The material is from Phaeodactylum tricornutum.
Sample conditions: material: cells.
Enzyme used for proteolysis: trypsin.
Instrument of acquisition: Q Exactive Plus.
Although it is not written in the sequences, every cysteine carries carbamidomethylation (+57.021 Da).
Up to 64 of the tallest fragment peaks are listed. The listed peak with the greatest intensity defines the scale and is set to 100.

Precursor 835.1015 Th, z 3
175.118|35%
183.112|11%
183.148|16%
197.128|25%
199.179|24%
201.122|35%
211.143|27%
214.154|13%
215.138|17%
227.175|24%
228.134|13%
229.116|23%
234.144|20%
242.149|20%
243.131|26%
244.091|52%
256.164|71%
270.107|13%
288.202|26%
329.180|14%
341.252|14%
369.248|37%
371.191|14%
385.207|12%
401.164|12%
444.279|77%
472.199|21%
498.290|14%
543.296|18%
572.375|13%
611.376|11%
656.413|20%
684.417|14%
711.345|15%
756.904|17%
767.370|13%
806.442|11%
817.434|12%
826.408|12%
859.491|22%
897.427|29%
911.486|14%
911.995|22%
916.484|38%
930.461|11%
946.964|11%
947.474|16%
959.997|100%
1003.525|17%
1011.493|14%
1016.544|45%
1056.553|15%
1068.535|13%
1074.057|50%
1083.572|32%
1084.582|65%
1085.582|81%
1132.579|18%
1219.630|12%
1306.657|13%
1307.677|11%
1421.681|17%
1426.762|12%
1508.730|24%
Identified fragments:
234.144 → y2 +SK
444.279 → y4 +PL
572.375 → y5 +K
859.491 → y8 +SEA
1219.630 → y11 +SCL
1306.657 → y12 +S
1421.681 → y13 +D
711.345 → y13++
1508.730 → y14 +S
897.427 → y17++ +GDL
946.964 → y18++ +V
1011.493 → y19++ +E
256.164 → b3 +AAI
369.248 → b4 +L
611.376 → b6 +LE
341.252 → a4
329.180 → internal-EAK
385.207 → internal-VGDL
401.164 → internal-EVGD
947.474 → y18++ isotope
Ranked matches: {"AAILLEVGDLSDSSCLSEAKPLSK": "near certain, 99%"}
Mods: only the fixed ones
Formula: C107H183N27O39S
Calculated mass: 2502.2887 Da
Matched intensity: 29%
Backbone bonds with an ion: 13 of 23
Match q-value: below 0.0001
From protein: Ankyrin repeat protein (PHATRDRAFT_44592, B7FUL5)
Location: 136-159
Species: Phaeodactylum tricornutum